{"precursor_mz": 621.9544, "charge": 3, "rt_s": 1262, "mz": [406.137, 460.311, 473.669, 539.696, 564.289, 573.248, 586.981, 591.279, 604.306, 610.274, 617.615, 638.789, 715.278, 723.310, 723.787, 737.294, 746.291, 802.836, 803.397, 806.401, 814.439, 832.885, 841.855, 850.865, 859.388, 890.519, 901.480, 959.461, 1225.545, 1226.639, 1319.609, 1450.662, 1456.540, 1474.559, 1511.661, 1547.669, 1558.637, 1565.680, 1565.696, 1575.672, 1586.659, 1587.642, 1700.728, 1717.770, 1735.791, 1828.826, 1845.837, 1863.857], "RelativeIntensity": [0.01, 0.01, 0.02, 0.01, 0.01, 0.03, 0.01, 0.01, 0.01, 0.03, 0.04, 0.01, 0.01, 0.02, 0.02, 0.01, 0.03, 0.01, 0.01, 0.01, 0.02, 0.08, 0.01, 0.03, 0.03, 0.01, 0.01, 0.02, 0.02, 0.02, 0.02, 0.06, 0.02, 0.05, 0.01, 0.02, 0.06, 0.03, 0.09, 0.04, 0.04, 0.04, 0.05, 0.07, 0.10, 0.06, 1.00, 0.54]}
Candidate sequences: no reliable match
Precursor neutral mass: 1862.841 Da

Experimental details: In terms of species, the sample is from Akkermansia muciniphila ATCC BAA-835. Conditions of this sample: strain: ATCC BAA-835; treatment: monoculture; medium: BHI base medium; material: cell pellet; time: 24 h. Proteins were digested with trypsin. Measured on timsTOF Pro.